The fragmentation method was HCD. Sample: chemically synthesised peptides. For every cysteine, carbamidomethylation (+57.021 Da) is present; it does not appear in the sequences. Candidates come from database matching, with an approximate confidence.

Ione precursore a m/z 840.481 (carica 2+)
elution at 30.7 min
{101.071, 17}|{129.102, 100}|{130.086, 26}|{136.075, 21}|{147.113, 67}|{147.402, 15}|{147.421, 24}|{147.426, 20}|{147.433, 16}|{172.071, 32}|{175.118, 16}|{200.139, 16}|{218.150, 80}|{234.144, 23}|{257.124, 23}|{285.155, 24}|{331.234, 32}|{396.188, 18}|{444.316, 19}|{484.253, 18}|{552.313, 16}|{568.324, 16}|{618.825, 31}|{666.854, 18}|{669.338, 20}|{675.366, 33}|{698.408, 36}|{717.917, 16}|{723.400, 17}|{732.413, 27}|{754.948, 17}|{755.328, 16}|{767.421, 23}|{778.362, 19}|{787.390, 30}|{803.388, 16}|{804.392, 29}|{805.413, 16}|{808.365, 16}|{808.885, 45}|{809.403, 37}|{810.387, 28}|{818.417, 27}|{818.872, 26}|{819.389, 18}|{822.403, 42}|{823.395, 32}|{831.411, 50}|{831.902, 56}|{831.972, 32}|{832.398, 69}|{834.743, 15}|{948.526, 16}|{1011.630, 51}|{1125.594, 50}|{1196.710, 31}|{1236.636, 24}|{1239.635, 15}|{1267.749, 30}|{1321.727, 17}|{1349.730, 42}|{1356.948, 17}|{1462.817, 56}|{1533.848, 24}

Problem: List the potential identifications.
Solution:
#1 GNLQAGQPRTVNLLAK [0.99]

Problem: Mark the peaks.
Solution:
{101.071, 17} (imm. Q)|{129.102, 100} (y1-H2O)|{130.086, 26} (y1-NH3)|{136.075, 21} (n/a)|{147.113, 67} (y1)|{147.402, 15} (n/a)|{147.421, 24} (n/a)|{147.426, 20} (n/a)|{147.433, 16} (n/a)|{172.071, 32} (b2)|{175.118, 16} (n/a)|{200.139, 16} (y2-H2O)|{218.150, 80} (y2)|{234.144, 23} (n/a)|{257.124, 23} (int(QAG))|{285.155, 24} (b3)|{331.234, 32} (y3)|{396.188, 18} (b4-NH3)|{444.316, 19} (y4)|{484.253, 18} (b5)|{552.313, 16} (n/a)|{568.324, 16} (int(PRTVN))|{618.825, 31} (b12++)|{666.854, 18} (b13-NH3++)|{669.338, 20} (b7)|{675.366, 33} (b13++)|{698.408, 36} (y13++)|{717.917, 16} (n/a)|{723.400, 17} (b14-NH3++)|{732.413, 27} (n/a)|{754.948, 17} (y14++)|{755.328, 16} (n/a)|{767.421, 23} (b15++)|{778.362, 19} (n/a)|{787.390, 30} (n/a)|{803.388, 16} (n/a)|{804.392, 29} (n/a)|{805.413, 16} (n/a)|{808.365, 16} (n/a)|{808.885, 45} (n/a)|{809.403, 37} (n/a)|{810.387, 28} (n/a)|{818.417, 27} (n/a)|{818.872, 26} (n/a)|{819.389, 18} (n/a)|{822.403, 42} (n/a)|{823.395, 32} (n/a)|{831.411, 50} (n/a)|{831.902, 56} (n/a)|{831.972, 32} (parent-NH3++)|{832.398, 69} (n/a)|{834.743, 15} (n/a)|{948.526, 16} (n/a)|{1011.630, 51} (y9)|{1125.594, 50} (n/a)|{1196.710, 31} (y11)|{1236.636, 24} (b12)|{1239.635, 15} (n/a)|{1267.749, 30} (y12)|{1321.727, 17} (a13)|{1349.730, 42} (b13)|{1356.948, 17} (n/a)|{1462.817, 56} (b14)|{1533.848, 24} (b15)

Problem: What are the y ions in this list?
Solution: y1, y2, y3, y4, y9, y11, y12, y13 and y14.

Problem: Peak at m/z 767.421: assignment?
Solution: m/z 767.421 is b15++: the first 15 residues (GNLQAGQPRTVNLLA), charge 2+.

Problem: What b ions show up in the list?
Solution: b2, b3, b5, b7, b12, b13, b14 and b15.